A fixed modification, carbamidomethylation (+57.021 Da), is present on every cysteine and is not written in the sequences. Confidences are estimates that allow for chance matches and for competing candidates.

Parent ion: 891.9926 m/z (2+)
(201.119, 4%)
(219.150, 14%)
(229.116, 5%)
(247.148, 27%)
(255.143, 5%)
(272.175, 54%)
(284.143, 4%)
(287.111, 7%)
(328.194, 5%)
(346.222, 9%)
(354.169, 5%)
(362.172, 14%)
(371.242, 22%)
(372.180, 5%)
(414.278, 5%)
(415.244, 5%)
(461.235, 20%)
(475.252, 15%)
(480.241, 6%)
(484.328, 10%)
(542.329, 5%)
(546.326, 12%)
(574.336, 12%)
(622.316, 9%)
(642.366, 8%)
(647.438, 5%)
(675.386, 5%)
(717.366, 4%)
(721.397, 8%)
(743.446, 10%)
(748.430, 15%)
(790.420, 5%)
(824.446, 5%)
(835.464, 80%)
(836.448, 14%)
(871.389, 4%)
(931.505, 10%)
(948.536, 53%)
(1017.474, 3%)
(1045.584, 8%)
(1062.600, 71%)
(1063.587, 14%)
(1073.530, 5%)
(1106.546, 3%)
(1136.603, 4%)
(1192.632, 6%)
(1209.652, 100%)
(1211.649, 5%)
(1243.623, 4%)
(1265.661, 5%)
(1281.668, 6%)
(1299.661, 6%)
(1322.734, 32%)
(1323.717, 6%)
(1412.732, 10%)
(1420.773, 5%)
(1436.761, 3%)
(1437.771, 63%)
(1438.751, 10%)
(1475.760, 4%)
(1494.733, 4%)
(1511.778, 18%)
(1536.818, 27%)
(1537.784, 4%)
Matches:
1. VFVDLFNLSTYLVPR, near certain, 99%
Cleavages seen: 11 of 14 | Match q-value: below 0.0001 | Observed mass: 1781.971 Da | Residues the ladder does not order: V1-F2, N7-L8, P14-R15
Assigned peaks: [(219.150, "a2"), (247.148, "b2"), (255.143, "y2-NH3"), (272.175, "y2"), (362.172, "int FVD"), (371.242, "y3"), (461.235, "b4"), (475.252, "int FVDL"), (484.328, "y4"), (721.397, "b6"), (748.430, "y6"), (835.464, "y7"), (931.505, "b8-NH3"), (948.536, "b8"), (1045.584, "y9-NH3"), (1062.600, "y9"), (1136.603, "b10"), (1192.632, "y10-NH3"), (1209.652, "y10"), (1281.668, "b11-H2O"), (1299.661, "b11"), (1322.734, "y11"), (1412.732, "b12"), (1420.773, "y12-NH3"), (1437.771, "y12"), (1536.818, "y13")]

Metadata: For digestion, trypsin was used.